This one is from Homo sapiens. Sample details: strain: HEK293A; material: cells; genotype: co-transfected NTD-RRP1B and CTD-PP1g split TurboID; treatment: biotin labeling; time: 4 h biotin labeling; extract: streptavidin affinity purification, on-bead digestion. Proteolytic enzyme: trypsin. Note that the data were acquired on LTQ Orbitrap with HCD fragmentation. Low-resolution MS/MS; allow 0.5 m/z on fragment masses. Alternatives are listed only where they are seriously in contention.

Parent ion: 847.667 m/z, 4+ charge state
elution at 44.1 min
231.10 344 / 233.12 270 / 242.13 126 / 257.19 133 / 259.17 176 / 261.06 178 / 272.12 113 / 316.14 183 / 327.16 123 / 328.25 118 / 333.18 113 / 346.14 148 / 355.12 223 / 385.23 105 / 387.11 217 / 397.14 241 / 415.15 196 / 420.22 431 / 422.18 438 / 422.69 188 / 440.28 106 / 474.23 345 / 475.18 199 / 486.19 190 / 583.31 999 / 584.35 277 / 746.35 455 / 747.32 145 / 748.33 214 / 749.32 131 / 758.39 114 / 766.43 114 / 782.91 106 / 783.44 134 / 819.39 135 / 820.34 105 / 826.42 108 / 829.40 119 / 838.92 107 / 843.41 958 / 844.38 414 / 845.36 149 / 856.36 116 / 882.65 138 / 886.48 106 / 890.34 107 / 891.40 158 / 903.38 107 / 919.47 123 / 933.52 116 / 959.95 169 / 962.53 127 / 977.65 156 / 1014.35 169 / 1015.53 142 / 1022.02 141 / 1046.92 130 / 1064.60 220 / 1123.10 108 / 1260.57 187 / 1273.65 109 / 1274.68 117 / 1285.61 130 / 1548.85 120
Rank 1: (-17.03)-QFSSADEAALKEPIIKKFEEEGNPYYSSAR (99%)
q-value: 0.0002 | Species: Homo sapiens | Precursor neutral mass: 3386.639 Da | Residues the ladder does not order: Q1-F2, S4-E7, L10-E12, P13-I14, K17-E20, G22-N23, S28-R30
Identified fragments:
mz,ion
333.18,y3
420.22,y4
583.31,y5
746.35,y6
843.41,y7
422.18,y7++
1014.35,y9
838.92,y14++
903.38,y15++
959.95,y16++
1064.60,y18++
1285.61,y22++
259.17,b2
346.14,b3
748.33,b7
819.39,b8
890.34,b9
1260.57,b12
856.36,b16++
1123.10,b20++
316.14,y3-NH3
826.42,y7-NH3
242.13,b2-NH3
415.15,b4-H2O
486.19,b5-H2O
783.44,b15-H2O++
231.10,a2
584.35,y5 13C
747.32,y6 13C
749.32,b7 13C
844.38,y7 13C